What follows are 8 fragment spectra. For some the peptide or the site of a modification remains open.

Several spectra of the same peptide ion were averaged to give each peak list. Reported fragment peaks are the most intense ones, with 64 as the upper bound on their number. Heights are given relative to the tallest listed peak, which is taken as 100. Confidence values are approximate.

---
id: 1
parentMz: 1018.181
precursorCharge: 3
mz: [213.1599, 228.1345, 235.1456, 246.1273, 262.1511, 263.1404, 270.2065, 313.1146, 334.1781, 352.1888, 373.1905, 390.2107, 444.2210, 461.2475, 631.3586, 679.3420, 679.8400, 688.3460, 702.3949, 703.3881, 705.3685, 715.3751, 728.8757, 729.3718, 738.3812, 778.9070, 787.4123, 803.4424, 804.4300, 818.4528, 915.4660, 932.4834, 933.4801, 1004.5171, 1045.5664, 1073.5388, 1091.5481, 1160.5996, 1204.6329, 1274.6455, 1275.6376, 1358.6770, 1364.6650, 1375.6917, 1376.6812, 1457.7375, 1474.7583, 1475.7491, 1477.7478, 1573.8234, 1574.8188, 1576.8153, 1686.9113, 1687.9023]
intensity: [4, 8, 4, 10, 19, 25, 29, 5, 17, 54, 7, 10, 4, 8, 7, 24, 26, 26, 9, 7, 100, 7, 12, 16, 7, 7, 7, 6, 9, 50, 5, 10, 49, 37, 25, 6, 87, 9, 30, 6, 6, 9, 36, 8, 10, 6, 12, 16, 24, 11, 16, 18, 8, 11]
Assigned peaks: 262.1511 (y2 +SR), 390.2107 (y3 +Q), 461.2475 (y4 +A), 705.3685 (y6 +PF), 818.4528 (y7 +L), 1004.5171 (y9 +AD), 1091.5481 (y10 +S), 1204.6329 (y11 +I), 1364.6650 (y12 +C[+57.0215]), 1477.7478 (y13 +L), 1576.8153 (y14 +V), 352.1888 (b6++), 804.4300 (b7 +T), 444.2210 (y4-NH3), 688.3460 (y6-NH3), 1073.5388 (y10-H2O), 373.1905 (b3-H2O), 915.4660 (b8-H2O), 213.1599 (int(VL))
Candidate sequences:
  KFN[+0.9840]QLATEIDN[+0.9840]TVVLC[+57.0215]ISADLPFAQSR | firm, 98%

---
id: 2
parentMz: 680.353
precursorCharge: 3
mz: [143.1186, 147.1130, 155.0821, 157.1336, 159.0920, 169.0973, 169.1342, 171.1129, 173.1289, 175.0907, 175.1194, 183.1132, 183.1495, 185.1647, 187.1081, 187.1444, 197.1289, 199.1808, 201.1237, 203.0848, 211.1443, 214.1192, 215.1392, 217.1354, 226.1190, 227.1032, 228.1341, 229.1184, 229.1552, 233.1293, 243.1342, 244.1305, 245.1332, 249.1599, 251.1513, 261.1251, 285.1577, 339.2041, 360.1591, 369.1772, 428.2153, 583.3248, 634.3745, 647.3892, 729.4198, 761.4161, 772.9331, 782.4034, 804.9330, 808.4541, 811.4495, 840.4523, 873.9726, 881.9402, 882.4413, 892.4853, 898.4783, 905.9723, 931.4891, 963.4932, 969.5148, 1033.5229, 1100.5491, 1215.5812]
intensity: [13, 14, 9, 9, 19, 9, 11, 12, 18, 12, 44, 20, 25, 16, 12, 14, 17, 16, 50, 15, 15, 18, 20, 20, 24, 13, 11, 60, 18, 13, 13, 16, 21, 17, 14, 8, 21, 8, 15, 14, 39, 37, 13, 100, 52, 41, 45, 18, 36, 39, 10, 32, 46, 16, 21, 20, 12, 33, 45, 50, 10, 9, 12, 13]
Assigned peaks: 175.1194 (y1 +R), 647.3892 (y5), 761.4161 (y12++), 804.9330 (y13++ +S), 840.4523 (y14++ +A), 905.9723 (y15++ +M), 963.4932 (y16++ +D), 229.1184 (b2 +ID), 360.1591 (b3 +M), 729.4198 (y12-CH4SO++), 772.9331 (y13-CH4SO++), 808.4541 (y14-CH4SO++), 873.9726 (y15-CH4SO++), 931.4891 (y16-CH4SO++), 201.1237 (a2)
Candidate sequences:
  IDMASPFIVM[+15.9949]RDPVLYR | good, 90%

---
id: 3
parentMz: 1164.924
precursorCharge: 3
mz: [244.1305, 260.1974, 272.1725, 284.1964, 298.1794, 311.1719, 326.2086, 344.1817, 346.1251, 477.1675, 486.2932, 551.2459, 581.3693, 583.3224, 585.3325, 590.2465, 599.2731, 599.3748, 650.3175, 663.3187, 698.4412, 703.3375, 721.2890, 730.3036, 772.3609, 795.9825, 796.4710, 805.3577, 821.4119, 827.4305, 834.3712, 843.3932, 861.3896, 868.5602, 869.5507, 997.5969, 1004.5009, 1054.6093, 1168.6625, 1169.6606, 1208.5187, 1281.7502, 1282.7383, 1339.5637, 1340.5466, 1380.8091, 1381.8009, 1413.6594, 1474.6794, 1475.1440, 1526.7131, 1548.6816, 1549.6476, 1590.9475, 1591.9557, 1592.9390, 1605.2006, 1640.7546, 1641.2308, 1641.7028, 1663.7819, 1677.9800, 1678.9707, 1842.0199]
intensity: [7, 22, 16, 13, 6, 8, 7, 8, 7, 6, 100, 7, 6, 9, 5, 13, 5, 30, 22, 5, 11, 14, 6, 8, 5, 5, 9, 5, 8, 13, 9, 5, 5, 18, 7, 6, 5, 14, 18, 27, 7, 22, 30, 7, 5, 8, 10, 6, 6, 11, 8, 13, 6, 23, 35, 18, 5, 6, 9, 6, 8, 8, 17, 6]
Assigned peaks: 260.1974 (y2 +LK), 486.2932 (y4 +PE), 599.3748 (y5 +L), 698.4412 (y6 +V), 868.5602 (y8 +GL), 997.5969 (y9 +E), 1054.6093 (y10 +G), 1169.6606 (y11 +N[+0.9840]), 585.3325 (y11++), 1282.7383 (y12 +L), 1381.8009 (y13 +V), 1591.9557 (y15 +PL), 796.4710 (y15++), 1678.9707 (y16 +S), 1842.0199 (y17 +Y), 590.2465 (b5), 703.3375 (b6 +L), 834.3712 (b7 +M), 1208.5187 (b11), 1339.5637 (b12 +M), 581.3693 (y5-H2O), 298.1794 (int(SPL)), 346.1251 (int(TDE)), 477.1675 (int(TDEM)), 869.5507 (y8 iso1), 1340.5466 (b12 iso1), 1592.9390 (y15 iso1)
Candidate sequences:
  ITDEMLMSASEMLAQYSPLVLN[+0.9840]GEGLVLPELK | firm, 99%

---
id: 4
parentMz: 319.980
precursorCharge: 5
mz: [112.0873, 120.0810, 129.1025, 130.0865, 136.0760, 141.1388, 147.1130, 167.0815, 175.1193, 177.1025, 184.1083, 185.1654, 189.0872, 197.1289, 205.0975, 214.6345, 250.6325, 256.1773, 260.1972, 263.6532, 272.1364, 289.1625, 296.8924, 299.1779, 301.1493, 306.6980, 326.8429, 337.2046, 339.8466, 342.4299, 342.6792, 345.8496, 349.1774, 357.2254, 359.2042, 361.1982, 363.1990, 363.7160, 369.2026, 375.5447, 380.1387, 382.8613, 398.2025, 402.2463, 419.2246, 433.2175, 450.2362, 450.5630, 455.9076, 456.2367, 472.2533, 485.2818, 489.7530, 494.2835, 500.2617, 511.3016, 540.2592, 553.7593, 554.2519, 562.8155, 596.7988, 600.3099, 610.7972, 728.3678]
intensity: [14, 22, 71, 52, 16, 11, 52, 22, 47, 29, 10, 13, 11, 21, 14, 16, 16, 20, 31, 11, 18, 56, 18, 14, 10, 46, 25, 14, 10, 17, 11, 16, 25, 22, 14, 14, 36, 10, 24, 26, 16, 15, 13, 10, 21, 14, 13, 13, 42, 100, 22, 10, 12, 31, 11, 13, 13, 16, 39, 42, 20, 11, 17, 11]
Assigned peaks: 147.1130 (y1 +K), 260.1972 (y2 +I), 494.2835 (y8++), 562.8155 (y9++ +H), 375.5447 (y9+++), 419.2246 (y10+++ +M), 129.1025 (y1-H2O), 130.0865 (y1-NH3), 485.2818 (y8-H2O++), 185.1654 (a2), 112.0873 (Imm-R-NH3)
Candidate sequences:
  IVQMHANKREEIK | good, 90%

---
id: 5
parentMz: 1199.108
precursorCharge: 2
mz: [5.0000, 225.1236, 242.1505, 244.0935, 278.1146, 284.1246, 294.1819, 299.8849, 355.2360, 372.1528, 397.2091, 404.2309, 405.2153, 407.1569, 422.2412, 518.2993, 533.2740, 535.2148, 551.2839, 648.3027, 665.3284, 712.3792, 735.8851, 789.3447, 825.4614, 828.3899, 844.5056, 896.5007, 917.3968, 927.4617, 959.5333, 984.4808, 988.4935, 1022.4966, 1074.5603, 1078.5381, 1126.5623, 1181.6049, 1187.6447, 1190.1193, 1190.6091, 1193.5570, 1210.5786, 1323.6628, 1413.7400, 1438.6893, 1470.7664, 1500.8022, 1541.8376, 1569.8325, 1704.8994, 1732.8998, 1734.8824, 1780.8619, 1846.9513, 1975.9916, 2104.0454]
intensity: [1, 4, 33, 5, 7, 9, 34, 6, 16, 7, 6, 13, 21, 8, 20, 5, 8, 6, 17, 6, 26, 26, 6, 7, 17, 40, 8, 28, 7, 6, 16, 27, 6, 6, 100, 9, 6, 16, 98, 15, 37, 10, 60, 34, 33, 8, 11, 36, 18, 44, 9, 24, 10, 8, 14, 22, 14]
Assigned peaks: 294.1819 (y2 +FK), 422.2412 (y3 +Q), 551.2839 (y4 +E), 665.3284 (y5 +N), 828.3899 (y6 +Y), 927.4617 (y7 +V), 984.4808 (y8 +G), 1210.5786 (y10 +PE), 1323.6628 (y11 +L), 1438.6893 (y12 +D), 1780.8619 (y15 +ARD), 1078.5381 (y18++ +LYV), 242.1505 (b2 +IQ), 355.2360 (b3 +L), 518.2993 (b4 +Y), 844.5056 (b7 +VAR), 959.5333 (b8 +D), 1074.5603 (b9 +D), 1187.6447 (b10 +L), 1413.7400 (b12 +PE), 1470.7664 (b13 +G), 735.8851 (b13++), 1569.8325 (b14 +V), 1732.8998 (b15 +Y), 1846.9513 (b16 +N), 1975.9916 (b17 +E), 988.4935 (b17++), 2104.0454 (b18 +Q), 404.2309 (y3-H2O), 405.2153 (y3-NH3), 533.2740 (y4-H2O), 648.3027 (y5-NH3), 1193.5570 (y10-NH3), 225.1236 (b2-NH3), 1541.8376 (a14), 1704.8994 (a15), 1190.6091 (parent-NH3++), 244.0935 (int(NE)), 278.1146 (int(YN)), 284.1246 (int(PEG)), 372.1528 (int(NEQ)), 397.2091 (int(LPEG)), 407.1569 (int(YNE)), 535.2148 (int(YNEQ))
Candidate sequences:
  IQLYVARDDLPEGVYNEQFK | firm, 99%

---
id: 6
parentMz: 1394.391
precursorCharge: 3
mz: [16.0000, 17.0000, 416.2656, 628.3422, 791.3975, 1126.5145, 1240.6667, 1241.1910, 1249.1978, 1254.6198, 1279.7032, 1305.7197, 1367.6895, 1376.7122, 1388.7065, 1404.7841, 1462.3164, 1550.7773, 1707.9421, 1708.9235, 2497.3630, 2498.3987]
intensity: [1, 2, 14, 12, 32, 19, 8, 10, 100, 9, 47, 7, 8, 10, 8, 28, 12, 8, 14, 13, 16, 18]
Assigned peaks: 416.2656 (y3 +IQR), 628.3422 (y5 +PD), 791.3975 (y6 +Y), 1126.5145 (y9 +GYD), 1254.6198 (y10 +K), 1367.6895 (y11 +L), 1707.9421 (y14 +LLN), 2497.3630 (y22), 1249.1978 (y22++), 1305.7197 (y23++ +L), 1404.7841 (y25++ +PT), 1462.3164 (y26++ +N[+0.9840]), 1240.6667 (y22-NH3++), 1388.7065 (parent-NH3+++), 1708.9235 (y14 iso1), 2498.3987 (y22 iso1)
Candidate sequences:
  IFSGSYAENAAFN[+0.9840]PTLPPLQGALILLNLKGYDYPDIQR | fair, 70%
  IFSGSYAEN[+0.9840]AAFNPTLPPLQGALILLNLKGYDYPDIQR | speculative, 20%
Localization is not certain.

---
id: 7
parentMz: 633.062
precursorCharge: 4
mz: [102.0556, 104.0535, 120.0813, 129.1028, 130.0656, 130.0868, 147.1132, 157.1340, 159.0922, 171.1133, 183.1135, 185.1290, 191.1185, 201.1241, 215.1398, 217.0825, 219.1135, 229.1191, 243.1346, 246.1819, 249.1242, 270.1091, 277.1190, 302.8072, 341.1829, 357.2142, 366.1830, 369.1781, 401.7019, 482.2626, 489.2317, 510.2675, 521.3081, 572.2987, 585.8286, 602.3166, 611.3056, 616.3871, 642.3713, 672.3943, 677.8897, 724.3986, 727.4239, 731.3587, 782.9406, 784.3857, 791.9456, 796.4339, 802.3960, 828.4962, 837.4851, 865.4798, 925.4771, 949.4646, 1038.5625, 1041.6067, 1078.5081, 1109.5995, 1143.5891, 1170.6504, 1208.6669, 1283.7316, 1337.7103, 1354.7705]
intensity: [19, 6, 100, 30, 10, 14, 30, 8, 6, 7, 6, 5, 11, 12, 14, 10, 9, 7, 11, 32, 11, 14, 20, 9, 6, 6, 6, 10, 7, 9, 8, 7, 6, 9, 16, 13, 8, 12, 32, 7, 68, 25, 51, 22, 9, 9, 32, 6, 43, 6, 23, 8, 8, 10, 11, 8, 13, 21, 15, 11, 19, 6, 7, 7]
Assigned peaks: 147.1132 (y1 +K), 616.3871 (y5), 1143.5891 (y9), 572.2987 (y9++), 243.1346 (b2 +IE), 611.3056 (b6), 129.1028 (y1-H2O), 130.0868 (y1-NH3), 727.4239 (y6-H2O), 215.1398 (a2), 270.1091 (int(PGD)), 369.1781 (int(PGDV)), 482.2626 (int(PGDVL)), 102.0556 (Imm-E), 104.0535 (Imm-M), 159.0922 (Imm-W)
Candidate sequences:
  IEPGDVLVTDMTDPDWEPIMKK | good, 90%

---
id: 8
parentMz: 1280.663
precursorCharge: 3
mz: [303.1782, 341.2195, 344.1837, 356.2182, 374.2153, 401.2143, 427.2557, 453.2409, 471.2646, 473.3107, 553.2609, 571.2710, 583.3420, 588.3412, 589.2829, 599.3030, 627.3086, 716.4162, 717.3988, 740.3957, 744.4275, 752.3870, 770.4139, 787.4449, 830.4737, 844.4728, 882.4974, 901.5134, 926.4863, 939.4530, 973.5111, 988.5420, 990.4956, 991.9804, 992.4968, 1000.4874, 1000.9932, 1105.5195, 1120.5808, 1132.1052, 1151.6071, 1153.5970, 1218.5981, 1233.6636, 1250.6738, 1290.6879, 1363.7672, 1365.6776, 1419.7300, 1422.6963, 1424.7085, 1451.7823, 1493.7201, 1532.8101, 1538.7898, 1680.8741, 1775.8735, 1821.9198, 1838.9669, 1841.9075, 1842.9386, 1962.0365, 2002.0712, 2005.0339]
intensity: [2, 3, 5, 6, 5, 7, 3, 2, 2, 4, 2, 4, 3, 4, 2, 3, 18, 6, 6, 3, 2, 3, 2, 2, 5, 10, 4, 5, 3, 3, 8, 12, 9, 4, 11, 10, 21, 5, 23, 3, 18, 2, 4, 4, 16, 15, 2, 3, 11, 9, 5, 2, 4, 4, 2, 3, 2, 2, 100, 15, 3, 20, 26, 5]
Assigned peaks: 473.3107 (y4), 716.4162 (y6 +GW), 787.4449 (y7 +A), 844.4728 (y8 +G), 973.5111 (y9 +E), 1120.5808 (y10 +F), 1233.6636 (y11 +I), 1290.6879 (y12 +G), 1419.7300 (y13 +E), 1532.8101 (y14 +L), 1775.8735 (y16 +NE), 2002.0712 (y18 +II), 1151.6071 (y21++ +N[+0.9840]GK), 1538.7898 (b14), 770.4139 (y7-NH3), 1821.9198 (b17-NH3), 341.2195 (int(IIN))
Candidate sequences:
  INC[+57.0215]NLQRLDGPVTGN[+0.9840]GKIINELEGIFEGAGWNVIK | fair, 75%
  IN[+0.9840]C[+57.0215]NLQRLDGPVTGNGKIINELEGIFEGAGWNVIK | speculative, 5%
Localization is not certain.

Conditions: The sample material stems from Escherichia coli. Fragmentation used: HCD.